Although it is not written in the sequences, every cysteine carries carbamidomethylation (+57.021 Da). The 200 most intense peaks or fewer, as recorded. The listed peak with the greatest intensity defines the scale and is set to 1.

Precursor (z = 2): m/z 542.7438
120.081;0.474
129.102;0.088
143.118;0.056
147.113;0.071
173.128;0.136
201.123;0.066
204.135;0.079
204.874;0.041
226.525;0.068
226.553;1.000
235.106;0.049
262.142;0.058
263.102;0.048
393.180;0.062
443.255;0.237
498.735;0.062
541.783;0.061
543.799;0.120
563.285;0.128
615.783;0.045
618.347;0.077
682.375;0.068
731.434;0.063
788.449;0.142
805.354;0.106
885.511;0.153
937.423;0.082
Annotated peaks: 147.113 y(1), 262.142 y(2), 393.180 y(3), 563.285 y(5), 263.102 b(2), 129.102 y(1)-H2O, 805.354 y(7)-NH3, 235.106 a(2), 120.081 immonium F
Peptide call: FDQMGLMDK
Estimated probability: 0.99
Competing matches: none in contention
PTMs: none
Formula: C46H73N11O15S2
Theoretical neutral mass: 1083.4729 Da
Mass error: +0.1 ppm
Bond coverage: 5 of 8
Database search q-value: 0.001
Neutral mass: 1083.473 Da
Stretches of unproven order: F1-D2, Q3-M4, G5-L6

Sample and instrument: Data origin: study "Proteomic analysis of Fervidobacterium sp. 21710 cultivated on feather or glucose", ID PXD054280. Sample details: organism: Fervidobacterium sp; strain: DSM 21710; genome: CP126500. Digestion: trypsin. MS/MS acquired on Orbitrap Exploris 480.